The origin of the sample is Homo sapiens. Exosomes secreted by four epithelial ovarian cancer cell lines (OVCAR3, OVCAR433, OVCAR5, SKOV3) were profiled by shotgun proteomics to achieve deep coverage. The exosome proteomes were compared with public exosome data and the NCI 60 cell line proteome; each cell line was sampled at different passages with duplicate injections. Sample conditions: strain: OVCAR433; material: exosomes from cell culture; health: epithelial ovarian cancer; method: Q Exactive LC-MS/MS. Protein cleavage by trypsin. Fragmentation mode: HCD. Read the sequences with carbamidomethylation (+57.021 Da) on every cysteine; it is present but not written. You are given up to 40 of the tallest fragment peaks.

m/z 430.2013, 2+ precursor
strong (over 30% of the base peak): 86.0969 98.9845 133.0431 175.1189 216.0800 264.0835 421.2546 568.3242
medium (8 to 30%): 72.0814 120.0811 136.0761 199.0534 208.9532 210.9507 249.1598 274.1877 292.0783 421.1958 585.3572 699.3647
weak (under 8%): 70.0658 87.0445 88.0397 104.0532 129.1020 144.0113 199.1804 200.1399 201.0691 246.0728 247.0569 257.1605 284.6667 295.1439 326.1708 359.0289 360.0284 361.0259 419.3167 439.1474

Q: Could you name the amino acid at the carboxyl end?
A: Arginine, R.

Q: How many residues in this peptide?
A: 6 amino acid residues.

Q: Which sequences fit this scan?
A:
#1 CMFFVR 98%

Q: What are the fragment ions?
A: [(568.32, "y4"), (264.08, "a2"), (133.04, "a1"), (175.12, "y1"), (421.25, "y3"), (120.08, "immonium F"), (699.36, "y5"), (292.08, "b2"), (72.08, "immonium V"), (274.19, "y2"), (421.20, "prec-H2O 2+"), (439.15, "b3"), (257.16, "y2-NH3"), (104.05, "immonium M"), (295.14, "internal FF"), (284.67, "y4 2+")]

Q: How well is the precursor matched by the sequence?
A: Using the theoretical m/z of 430.2013, one obtains an error of 0.0 ppm.